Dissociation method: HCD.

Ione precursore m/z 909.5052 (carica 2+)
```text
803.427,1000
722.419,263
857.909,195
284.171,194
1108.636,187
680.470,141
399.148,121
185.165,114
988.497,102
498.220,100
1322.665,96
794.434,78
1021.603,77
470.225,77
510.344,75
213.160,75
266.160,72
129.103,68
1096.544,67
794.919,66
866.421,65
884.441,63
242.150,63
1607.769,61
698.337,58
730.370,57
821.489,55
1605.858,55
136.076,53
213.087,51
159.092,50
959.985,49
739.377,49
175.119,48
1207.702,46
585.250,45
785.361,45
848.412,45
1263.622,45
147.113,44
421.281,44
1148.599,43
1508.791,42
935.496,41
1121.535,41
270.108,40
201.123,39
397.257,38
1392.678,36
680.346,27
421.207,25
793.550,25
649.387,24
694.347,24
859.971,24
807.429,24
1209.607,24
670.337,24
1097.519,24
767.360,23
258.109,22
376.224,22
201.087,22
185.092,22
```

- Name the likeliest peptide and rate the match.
  VLPN(deam)GEVSLSVPDLIHK (prob. 0.99)

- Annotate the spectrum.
  y1 +K: 147.113
y2 +H: 284.171
y3 +I: 397.257
y4 +L: 510.344
y6 +PD: 722.419
y7 +V: 821.489
y9 +LS: 1021.603
y10 +S: 1108.636
y11 +V: 1207.702
y14 +N(deam)GE: 1508.791
y15 +P: 1605.858
y15²⁺: 803.427
y16²⁺ +L: 859.971
b2 +VL: 213.160
y1-H2O: 129.103
y2-H2O: 266.160
y15-NH3²⁺: 794.919
a2: 185.165
internal PN(deam)-CO: 185.092
internal SL: 201.123
internal PN(deam): 213.087
internal PN(deam)G: 270.108
internal PN(deam)GE: 399.148
internal PN(deam)GEV: 498.220
internal PN(deam)GEVS: 585.250

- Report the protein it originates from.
  Uncharacterized protein C1orf226 (C1orf226, A1L170), residues 189 to 205.

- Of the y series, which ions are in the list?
  y1, y2, y3, y4, y6, y7, y9, y10, y11, y14, y15 and y16.

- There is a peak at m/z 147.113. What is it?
  The peak at m/z 147.113 is the ion y1, which here means the last residue (K), charge 1+.